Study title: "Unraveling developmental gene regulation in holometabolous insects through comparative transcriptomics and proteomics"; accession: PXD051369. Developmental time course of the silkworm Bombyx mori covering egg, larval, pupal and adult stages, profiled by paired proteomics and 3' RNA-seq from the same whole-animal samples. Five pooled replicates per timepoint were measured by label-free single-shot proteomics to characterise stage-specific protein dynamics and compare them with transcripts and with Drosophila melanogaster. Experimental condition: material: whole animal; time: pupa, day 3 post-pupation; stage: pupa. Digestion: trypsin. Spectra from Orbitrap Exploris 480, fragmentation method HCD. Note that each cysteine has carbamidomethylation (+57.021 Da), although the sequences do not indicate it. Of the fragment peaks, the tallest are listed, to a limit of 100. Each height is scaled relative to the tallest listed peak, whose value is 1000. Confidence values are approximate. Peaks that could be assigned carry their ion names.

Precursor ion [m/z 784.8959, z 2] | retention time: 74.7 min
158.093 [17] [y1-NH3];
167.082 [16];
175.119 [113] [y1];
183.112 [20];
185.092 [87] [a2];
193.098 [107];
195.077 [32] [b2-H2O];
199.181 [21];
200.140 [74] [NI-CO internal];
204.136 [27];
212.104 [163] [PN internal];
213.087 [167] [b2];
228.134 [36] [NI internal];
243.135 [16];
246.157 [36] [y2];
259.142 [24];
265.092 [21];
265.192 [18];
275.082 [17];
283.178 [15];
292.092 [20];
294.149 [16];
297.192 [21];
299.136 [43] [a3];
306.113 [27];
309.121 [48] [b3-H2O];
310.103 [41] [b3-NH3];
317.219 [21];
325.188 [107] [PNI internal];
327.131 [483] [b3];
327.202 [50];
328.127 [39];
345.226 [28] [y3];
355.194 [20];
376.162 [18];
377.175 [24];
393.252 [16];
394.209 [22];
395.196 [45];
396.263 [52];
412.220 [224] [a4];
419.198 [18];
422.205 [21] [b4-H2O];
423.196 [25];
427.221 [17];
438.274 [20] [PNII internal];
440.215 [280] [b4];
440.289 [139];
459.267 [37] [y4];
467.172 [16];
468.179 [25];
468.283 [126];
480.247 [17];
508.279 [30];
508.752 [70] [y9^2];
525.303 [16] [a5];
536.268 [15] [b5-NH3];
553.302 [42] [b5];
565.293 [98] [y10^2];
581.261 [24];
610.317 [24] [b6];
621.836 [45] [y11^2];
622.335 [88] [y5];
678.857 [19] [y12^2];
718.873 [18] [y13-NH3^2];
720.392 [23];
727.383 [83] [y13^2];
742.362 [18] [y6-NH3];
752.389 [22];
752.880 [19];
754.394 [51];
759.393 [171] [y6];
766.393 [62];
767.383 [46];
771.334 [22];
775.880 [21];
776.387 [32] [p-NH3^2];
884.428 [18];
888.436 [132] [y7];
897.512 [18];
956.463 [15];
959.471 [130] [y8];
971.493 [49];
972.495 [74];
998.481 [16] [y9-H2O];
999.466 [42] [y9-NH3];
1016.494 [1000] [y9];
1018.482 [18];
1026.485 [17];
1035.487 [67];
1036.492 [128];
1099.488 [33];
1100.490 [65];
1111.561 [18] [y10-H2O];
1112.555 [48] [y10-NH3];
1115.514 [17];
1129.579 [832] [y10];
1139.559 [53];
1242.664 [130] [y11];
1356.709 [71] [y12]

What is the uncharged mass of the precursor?
In daltons, 1567.777, from (m/z − 1.00728) × 2.

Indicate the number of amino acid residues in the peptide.
Residue count: 14.

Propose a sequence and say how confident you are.
DPNIIGAEHYNVAR (0.99)

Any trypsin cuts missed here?
The peptide contains none.

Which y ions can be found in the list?
y1, y2, y3, y4, y5, y6, y7, y8, y9, y10, y11, y12 and y13.

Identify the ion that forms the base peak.
Peak m/z 1016.494 -> y9: the last 9 residues (GAEHYNVAR), charge 1+.

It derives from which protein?
ATP synthase subunit beta (Q1HPT1), residues 398 to 411 (shared; other genes: 2).